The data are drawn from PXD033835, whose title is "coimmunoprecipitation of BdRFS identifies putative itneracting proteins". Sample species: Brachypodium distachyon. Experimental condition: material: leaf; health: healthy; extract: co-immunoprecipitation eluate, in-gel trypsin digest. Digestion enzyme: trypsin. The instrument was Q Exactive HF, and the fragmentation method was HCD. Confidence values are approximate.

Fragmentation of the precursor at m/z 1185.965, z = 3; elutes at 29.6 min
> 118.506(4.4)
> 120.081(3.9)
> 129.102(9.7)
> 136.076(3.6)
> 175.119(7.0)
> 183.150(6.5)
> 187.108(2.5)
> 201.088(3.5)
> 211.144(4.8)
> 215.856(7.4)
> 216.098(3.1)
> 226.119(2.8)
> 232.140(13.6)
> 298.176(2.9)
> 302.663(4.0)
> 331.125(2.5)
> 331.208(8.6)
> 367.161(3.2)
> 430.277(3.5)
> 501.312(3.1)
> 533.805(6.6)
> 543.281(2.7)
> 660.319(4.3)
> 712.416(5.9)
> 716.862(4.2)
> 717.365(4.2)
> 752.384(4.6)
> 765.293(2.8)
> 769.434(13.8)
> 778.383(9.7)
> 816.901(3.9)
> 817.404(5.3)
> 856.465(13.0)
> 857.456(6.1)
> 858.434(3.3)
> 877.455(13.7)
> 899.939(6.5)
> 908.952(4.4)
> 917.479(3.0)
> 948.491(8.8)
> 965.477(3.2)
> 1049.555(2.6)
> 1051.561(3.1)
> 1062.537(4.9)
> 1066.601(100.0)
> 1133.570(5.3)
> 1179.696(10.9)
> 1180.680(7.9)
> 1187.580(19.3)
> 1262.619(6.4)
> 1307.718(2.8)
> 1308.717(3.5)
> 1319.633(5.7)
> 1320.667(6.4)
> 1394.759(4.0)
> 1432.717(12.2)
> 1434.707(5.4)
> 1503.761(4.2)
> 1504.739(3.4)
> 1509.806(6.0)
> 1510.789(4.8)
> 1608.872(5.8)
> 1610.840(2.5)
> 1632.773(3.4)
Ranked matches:
#1 HAGDLGNIVANAEGIAETTIVDSQIPLSGPNAVVGR: good, 90%
Chemical formula: C152H251N45O53
Calculated mass: 3554.8329 Da
Intensity explained: 72%
Cleavages seen: 23 of 35
From protein: Superoxide dismutase [Cu-Zn] (LOC100831056, I1I9J4)
Position in protein: 130-165
Species: Brachypodium distachyon
Ions assigned: y(1) at 175.119 | y(2) at 232.140 | y(3) at 331.208 | y(4) at 430.277 | y(5) at 501.312 | y(7) at 712.416 | y(8) at 769.434 | y(9) at 856.465 | y(11) at 1066.601 | y(11)++ at 533.805 | y(12) at 1179.696 | y(14) at 1394.759 | y(15) at 1509.806 | y(16) at 1608.872 | b(8) at 778.383 | b(9) at 877.455 | b(10) at 948.491 | b(11) at 1062.537 | b(12) at 1133.570 | b(13) at 1262.619 | b(14) at 1319.633 | b(14)++ at 660.319 | b(15) at 1432.717 | b(15)++ at 716.862 | b(16) at 1503.761 | b(16)++ at 752.384 | b(17)++ at 816.901 | b(18)-H2O++ at 858.434 | b(19)-H2O++ at 908.952 | b(20)-H2O++ at 965.477 | internal IP-CO at 183.150 | internal AE at 201.088 | internal IP at 211.144 | internal SQ at 216.098 | internal PLS at 298.176 | internal DSQ at 331.125 | b(15)++ M+1 at 717.365 | b(17)++ M+1 at 817.404